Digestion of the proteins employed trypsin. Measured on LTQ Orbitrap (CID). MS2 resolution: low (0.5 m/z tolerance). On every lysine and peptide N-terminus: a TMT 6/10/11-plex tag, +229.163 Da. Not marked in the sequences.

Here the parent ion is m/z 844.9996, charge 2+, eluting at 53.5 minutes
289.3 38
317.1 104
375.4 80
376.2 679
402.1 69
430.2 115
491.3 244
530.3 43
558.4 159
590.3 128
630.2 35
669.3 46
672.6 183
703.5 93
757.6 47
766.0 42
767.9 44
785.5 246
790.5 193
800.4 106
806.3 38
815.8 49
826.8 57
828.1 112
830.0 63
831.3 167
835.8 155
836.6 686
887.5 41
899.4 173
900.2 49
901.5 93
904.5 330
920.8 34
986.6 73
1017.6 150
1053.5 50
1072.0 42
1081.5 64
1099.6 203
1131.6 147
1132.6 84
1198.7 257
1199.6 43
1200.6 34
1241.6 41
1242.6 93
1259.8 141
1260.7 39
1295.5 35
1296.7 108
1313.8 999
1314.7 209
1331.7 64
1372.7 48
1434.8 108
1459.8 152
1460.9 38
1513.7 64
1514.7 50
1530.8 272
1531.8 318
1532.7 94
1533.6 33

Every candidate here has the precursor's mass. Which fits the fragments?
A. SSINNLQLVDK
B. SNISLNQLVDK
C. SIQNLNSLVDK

C, SIQNLNSLVDK. Matches among the b and y ions: 11 for A, 12 for B and 21 for C.

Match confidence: confident, 99%
Ion assignments: 1313.8 -> b10 | 376.2 -> y1 | 904.5 -> y6 | 1198.7 -> b9 | 785.5 -> b5 | 491.3 -> y2 | 1314.7 -> b10 13C | 1099.6 -> b8 | 790.5 -> y5 | 672.6 -> b4 | 899.4 -> b6 | 558.4 -> b3 | 835.8 -> p-H2O++ | 1017.6 -> y7 | 1131.6 -> y8 | 1259.8 -> y9 | 590.3 -> y3 | 430.2 -> b2 | 1296.7 -> b10-NH3 | 317.1 -> b1 | 1242.6 -> y9-NH3 | 703.5 -> y4 | 1132.6 -> y8 13C | 986.6 -> b7 | 402.1 -> a2 | 1081.5 -> b8-H2O | 1372.7 -> y10 | 1199.6 -> b9 13C | 530.3 -> a3 | 887.5 -> y6-NH3 | 1241.6 -> y9-H2O | 1260.7 -> y9 13C | 289.3 -> a1